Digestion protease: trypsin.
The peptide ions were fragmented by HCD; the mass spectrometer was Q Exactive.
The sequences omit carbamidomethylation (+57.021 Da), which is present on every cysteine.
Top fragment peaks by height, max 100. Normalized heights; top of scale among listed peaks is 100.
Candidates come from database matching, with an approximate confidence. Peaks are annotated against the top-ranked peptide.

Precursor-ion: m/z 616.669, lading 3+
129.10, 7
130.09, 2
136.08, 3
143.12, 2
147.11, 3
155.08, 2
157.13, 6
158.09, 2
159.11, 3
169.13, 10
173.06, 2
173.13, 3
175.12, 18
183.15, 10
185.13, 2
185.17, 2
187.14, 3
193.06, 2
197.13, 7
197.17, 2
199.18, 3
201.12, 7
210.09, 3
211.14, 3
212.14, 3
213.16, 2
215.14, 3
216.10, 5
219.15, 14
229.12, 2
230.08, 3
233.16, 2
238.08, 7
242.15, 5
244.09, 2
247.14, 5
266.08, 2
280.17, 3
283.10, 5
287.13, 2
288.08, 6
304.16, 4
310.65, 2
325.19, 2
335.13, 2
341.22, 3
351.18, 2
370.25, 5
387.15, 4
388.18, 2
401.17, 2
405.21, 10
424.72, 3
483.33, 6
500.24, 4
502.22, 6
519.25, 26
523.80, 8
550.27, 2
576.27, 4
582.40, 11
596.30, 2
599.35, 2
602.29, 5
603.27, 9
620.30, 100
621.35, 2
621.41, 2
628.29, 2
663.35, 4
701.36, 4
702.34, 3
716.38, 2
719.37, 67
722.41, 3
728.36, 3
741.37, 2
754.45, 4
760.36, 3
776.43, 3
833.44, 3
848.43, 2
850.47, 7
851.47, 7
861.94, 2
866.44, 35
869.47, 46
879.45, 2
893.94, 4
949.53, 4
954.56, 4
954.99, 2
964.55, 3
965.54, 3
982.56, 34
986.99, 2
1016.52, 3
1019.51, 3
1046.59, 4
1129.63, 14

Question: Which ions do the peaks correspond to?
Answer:
  175.12 y1 +R
  304.16 y2 +E
  405.21 y3 +T
  519.25 y4 +N
  620.30 y5 +T
  310.65 y5++
  719.37 y6 +V
  866.44 y7 +F
  370.25 b3 +KIQ
  483.33 b4 +L
  582.40 b5 +V
  754.45 b7 +GD
  869.47 b8 +D
  982.56 b9 +L
  1129.63 b10 +F
  158.09 y1-NH3
  287.13 y2-NH3
  388.18 y3-NH3
  502.22 y4-NH3
  602.29 y5-H2O
  603.27 y5-NH3
  701.36 y6-H2O
  702.34 y6-NH3
  351.18 y6-H2O++
  848.43 y7-H2O
  424.72 y7-H2O++
  233.16 b4-H2O++
  621.41 b6-H2O
  851.47 b8-H2O
  964.55 b9-H2O
  965.54 b9-NH3
  954.56 a9
  173.06 internal-GD
  173.13 internal-VT-CO
  185.17 internal-LV-CO
  201.12 internal-VT
  213.16 internal-LV
  216.10 internal-TN
  219.15 internal-FV-CO
  229.12 internal-DL
  242.15 internal-IQ
  247.14 internal-FV
  288.08 internal-GDD
  341.22 internal-QLV
  387.15 internal-VGDD
  401.17 internal-GDDL

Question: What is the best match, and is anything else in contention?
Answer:
  KIQLVGDDLFVTNTER: 0.99